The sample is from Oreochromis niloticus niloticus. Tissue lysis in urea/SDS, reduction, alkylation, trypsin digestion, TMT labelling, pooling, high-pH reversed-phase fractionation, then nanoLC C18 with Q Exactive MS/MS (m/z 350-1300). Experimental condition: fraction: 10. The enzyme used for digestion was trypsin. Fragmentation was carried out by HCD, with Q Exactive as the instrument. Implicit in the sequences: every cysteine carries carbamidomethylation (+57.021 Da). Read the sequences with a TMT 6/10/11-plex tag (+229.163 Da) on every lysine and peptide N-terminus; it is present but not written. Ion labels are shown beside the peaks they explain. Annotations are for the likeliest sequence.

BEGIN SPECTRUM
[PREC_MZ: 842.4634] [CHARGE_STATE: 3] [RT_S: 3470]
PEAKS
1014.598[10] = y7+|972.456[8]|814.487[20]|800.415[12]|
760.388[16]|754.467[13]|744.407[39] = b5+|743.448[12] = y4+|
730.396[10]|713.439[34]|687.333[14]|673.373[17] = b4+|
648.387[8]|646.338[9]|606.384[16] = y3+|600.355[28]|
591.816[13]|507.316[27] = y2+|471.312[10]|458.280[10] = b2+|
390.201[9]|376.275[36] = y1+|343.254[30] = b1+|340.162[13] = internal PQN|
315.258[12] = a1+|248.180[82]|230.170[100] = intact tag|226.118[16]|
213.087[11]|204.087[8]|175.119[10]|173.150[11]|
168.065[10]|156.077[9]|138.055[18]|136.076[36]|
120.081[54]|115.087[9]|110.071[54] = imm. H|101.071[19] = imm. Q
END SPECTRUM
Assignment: LDSQAPQNVETVGTLHVMK (high)
Mods: only the fixed ones
Chemical formula: C104[13C]8H187N27[15N]2O34S
Calculated mass: 2524.3725 Da
Error: -1.6 ppm
Explained intensity: 45%
Backbone bonds with an ion: 9 of 18
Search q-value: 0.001
Observed mass: 2524.368 Da
Peptide ends: one end was not made by the enzyme
Residues whose order the peaks leave open: S3-Q4, P6-V12, G13-L15